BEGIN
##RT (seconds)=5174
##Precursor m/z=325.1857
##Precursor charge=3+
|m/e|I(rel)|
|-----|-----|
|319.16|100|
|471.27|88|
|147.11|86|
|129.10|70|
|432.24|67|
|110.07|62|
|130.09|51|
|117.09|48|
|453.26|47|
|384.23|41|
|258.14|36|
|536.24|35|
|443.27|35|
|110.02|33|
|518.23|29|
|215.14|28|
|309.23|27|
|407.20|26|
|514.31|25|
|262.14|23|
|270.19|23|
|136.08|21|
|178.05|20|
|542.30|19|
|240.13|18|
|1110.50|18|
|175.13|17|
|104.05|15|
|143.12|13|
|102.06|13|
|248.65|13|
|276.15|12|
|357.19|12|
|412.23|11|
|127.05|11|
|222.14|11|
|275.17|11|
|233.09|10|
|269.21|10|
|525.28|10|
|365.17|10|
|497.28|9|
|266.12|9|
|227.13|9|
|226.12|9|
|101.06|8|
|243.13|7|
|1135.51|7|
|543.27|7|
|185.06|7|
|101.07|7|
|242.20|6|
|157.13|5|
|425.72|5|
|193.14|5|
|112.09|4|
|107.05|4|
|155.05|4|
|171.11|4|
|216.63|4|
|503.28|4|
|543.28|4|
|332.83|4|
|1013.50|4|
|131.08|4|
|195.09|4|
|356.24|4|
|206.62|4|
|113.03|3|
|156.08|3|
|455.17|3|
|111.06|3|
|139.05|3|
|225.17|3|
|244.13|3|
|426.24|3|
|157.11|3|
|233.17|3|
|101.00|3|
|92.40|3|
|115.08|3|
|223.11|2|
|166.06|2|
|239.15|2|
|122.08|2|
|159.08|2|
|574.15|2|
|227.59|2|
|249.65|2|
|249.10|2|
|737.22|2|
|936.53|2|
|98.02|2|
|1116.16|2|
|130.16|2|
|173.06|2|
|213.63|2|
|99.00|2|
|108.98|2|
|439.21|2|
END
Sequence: RLNSALGDK [99%]
Formula: C40H72N14O14
Monoisotopic mass: 972.5352 Da
Share of listed intensity explained: 49%
Bonds covered: 7 of 8
Neutral mass: 972.535 Da
Residues whose order the peaks leave open: R1-L2
Fragment assignments: 112.09: imm(R-NH3) | 129.10: y1-H2O+ | 130.09: y1-NH3+ | 147.11: y1+ | 216.63: y4++ | 227.13: b4-H2O++ | 242.20: a2+ | 244.13: y2-H2O+ | 262.14: y2+ | 270.19: b2+ | 319.16: y3+ | 356.24: a3+ | 384.23: b3+ | 432.24: y4+ | 443.27: a4+ | 453.26: b4-H2O+ | 471.27: b4+ | 503.28: y5+ | 514.31: a5+ | 525.28: b5-NH3+ | 542.30: b5+

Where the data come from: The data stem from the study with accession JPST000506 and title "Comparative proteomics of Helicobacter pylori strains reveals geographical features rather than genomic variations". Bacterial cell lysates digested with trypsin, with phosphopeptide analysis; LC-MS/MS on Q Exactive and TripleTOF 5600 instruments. Recorded for this sample: organism: Helicobacter pylori. Digestion enzyme: trypsin.